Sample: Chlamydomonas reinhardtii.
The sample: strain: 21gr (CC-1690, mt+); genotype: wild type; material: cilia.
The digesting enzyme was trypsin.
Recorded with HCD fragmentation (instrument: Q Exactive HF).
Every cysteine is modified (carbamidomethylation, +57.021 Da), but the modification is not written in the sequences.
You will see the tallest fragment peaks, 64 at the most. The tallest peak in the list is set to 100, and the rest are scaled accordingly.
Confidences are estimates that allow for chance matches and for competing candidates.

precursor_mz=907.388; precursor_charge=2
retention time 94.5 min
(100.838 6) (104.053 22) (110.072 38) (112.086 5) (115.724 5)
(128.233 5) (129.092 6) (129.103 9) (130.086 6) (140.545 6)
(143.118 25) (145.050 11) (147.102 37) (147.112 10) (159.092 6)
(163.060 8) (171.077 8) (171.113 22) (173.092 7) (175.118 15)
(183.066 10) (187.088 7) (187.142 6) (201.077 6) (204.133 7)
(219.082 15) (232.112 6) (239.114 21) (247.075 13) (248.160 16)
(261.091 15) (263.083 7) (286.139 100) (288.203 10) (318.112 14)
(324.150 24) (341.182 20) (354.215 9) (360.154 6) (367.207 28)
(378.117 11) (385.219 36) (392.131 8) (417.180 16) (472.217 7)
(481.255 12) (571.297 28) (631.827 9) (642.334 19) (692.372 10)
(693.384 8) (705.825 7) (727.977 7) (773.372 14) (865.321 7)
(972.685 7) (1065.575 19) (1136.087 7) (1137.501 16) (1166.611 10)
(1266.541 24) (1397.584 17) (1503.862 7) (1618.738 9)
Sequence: VADMMESNYMAWHTK
Confidence: 0.99
Chemical formula: C78H116N20O24S3
Theoretical neutral mass: 1812.7633 Da
Share of listed intensity explained: 59%
Bonds covered: 11 of 14
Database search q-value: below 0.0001
Source protein: Trichohyalin-plectin-homology domain-containing protein (CHLRE_02g078550v5, A0A2K3E0E3)
Protein positions: 285-299
Organism: Chlamydomonas reinhardtii
Precursor neutral mass: 1812.761 Da
Order not fixed by the main ion series: V1-A2, S7-Y9
Explained peaks: 147.112 y1, 248.160 y2, 385.219 y3, 571.297 y4, 642.334 y5, 773.372 y6, 1137.501 y9, 1266.541 y10, 1397.584 y11, 171.113 b2, 286.139 b3, 417.180 b4, 129.103 y1-H2O, 130.086 y1-NH3, 367.207 y3-H2O, 143.118 a2, 239.114 int(HT), 247.075 int(DM), 261.091 int(ME), 318.112 int(ADM), 378.117 int(DMM), 392.131 int(MME), 104.053 imm. M, 110.072 imm. H, 159.092 imm. W